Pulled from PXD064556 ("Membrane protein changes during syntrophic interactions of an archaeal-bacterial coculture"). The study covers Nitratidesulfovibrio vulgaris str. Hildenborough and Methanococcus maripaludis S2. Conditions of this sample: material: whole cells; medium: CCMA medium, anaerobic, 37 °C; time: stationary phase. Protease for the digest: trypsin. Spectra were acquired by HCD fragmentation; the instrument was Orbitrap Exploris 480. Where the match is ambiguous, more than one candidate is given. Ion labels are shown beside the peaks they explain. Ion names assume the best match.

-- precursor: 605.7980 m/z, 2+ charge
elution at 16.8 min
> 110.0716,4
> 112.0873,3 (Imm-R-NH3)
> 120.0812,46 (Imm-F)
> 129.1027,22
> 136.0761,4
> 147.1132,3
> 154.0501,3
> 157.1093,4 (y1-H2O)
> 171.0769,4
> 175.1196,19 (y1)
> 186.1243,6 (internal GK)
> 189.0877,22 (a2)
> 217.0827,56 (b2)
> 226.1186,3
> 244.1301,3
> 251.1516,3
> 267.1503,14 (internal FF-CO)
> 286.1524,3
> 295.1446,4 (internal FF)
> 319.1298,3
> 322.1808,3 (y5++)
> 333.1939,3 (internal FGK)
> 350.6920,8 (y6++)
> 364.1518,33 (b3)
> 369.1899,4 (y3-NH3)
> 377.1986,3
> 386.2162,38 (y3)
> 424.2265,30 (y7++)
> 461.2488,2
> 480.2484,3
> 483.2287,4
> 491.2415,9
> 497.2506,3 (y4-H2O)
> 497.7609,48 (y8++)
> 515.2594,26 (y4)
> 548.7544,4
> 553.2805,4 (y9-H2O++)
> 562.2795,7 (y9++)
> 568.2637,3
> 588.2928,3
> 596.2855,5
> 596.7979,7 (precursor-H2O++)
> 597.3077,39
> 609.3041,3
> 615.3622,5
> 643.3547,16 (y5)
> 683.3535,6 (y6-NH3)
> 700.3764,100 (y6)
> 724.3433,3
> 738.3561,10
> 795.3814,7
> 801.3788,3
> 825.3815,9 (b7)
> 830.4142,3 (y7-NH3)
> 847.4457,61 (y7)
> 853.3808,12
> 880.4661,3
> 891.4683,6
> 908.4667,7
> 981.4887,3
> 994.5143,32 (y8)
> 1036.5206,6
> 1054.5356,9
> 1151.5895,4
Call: SEFFGKEPNR, 0.99
Elemental formula: C54H79N15O17
Monoisotopic mass: 1209.5778 Da
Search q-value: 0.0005
Protein's organism: Nitratidesulfovibrio vulgaris
Observed mass: 1209.581 Da
Residues whose order the peaks leave open: P8-N9